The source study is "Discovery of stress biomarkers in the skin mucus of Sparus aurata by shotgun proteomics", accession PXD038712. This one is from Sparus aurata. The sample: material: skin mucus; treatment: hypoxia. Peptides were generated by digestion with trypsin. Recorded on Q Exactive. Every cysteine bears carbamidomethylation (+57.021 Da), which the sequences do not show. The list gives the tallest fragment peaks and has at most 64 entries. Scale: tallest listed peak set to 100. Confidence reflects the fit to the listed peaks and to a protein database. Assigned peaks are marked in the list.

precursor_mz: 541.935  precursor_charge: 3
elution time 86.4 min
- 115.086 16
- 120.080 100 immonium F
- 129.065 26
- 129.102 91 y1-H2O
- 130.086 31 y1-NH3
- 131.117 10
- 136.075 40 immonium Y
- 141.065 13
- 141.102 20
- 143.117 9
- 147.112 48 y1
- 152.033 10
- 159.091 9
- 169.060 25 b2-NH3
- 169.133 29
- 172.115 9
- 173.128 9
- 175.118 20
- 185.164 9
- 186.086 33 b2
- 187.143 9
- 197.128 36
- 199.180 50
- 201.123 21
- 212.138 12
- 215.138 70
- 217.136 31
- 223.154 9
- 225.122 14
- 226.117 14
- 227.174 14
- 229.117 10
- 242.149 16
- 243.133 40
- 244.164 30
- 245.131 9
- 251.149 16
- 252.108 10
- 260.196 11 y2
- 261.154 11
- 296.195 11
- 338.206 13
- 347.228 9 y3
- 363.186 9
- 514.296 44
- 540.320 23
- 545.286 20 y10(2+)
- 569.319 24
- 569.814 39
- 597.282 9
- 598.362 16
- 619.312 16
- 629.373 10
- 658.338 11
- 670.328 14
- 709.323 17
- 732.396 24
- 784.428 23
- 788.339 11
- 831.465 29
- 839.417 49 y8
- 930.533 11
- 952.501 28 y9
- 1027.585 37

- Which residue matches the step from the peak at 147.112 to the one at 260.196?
  Peak-to-peak difference 113.084; matches leucine or isoleucine (L/I), residue mass 113.084.

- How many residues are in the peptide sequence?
  Peptide length = 15 residues.

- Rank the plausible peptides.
  GQAFMHLGSGYQSLK 0.99

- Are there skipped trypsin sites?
  Zero.

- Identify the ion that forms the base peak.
  The peak at m/z 120.080 comes from immonium F, that is, the immonium ion of phenylalanine.